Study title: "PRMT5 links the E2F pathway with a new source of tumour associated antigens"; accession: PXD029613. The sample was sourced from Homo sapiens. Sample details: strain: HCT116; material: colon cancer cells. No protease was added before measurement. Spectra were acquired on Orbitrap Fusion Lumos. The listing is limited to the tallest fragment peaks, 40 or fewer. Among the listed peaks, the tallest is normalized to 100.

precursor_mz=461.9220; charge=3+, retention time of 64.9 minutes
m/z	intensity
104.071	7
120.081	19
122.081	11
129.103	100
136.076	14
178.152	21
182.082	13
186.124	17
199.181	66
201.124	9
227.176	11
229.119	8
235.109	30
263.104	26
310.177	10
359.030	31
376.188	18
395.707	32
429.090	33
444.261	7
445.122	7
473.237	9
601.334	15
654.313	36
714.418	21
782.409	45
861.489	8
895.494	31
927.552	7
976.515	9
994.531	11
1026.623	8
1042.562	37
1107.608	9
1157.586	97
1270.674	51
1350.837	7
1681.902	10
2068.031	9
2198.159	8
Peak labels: y10 (1157.586) | a2 (199.181) | y11 (1270.674) | y7 (782.409) | y9 (1042.562) | y6 (654.313) | y8 (895.494) | int(DF-CO) (235.109) | int(DF) (263.104) | F immonium (120.081) | int(LDF) (376.188) | int(KG) (186.124) | Y immonium (136.076) | y1 (182.082) | b2 (227.176) | y2 (310.177) | int(LD-CO) (201.124) | int(LD) (229.119)
Leading candidate: LLDFLKGETGKY (very high)
Elemental formula: C65H102N14O19
Explained intensity: 59%
Bond coverage: 8 of 11
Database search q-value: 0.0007
Organism: Homo sapiens
Precursor neutral mass: 1382.744 Da
Order not fixed by the main ion series: G7-G10